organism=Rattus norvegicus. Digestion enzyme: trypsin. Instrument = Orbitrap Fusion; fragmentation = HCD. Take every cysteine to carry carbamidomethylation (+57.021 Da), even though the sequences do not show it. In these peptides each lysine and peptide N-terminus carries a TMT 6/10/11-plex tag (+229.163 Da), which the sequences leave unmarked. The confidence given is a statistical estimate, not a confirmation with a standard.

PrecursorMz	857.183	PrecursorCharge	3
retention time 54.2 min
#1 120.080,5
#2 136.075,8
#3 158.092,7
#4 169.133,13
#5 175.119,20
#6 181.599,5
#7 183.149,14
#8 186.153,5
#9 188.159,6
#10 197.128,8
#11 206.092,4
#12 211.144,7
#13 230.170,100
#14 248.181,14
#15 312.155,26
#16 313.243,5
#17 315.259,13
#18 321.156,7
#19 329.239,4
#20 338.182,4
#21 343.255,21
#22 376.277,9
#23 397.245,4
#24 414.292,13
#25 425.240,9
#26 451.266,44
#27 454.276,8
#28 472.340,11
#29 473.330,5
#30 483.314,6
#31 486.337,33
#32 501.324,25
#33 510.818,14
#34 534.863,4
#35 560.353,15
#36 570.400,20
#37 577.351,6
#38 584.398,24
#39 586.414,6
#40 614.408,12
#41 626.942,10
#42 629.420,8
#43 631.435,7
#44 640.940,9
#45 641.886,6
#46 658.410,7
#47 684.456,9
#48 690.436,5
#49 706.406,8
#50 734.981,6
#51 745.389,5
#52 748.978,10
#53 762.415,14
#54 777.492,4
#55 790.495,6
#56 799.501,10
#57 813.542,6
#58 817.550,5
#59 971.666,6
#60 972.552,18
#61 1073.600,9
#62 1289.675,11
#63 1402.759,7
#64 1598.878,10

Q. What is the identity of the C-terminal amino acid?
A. Arginine (R)

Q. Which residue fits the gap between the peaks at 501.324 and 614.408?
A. The peaks are 113.084 apart, matching leucine or isoleucine (L/I) with residue mass 113.084.

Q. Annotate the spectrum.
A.
230.170 → intact tag
451.266 → y3+
486.337 → b5++
312.155 → PVD internal
501.324 → b3+
584.398 → b7++
343.255 → b1+
175.119 → y1+
972.552 → y8+
762.415 → y6+
183.149 → PL-CO internal
414.292 → b2+
315.259 → a1+
169.133 → PV-CO internal
614.408 → b4+
1289.675 → y11+
799.501 → b11++
748.978 → b10++
1598.878 → y14+
640.940 → b8++
684.456 → b9++
1073.600 → y9+
425.240 → LPVD internal
629.420 → ASIK internal
197.128 → PV internal
136.075 → imm(Y)
1402.759 → y12+
211.144 → PL internal
321.156 → y2-NH3+
158.092 → y1-NH3+
483.314 → b3-H2O+
790.495 → b11-H2O++
586.414 → a4+
971.666 → b5+
745.389 → y6-NH3+
473.330 → a3+
534.863 → b6++
338.182 → y2+
397.245 → PVIS internal

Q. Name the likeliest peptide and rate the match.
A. IASIKPVISETPLPVDLYR 99%

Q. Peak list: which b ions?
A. b1, b2, b3, b4, b5, b6, b7, b8, b9, b10 and b11.

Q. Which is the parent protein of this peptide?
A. Teneurin-2 (Tenm2, Q9R1K2), residues 2100 to 2118.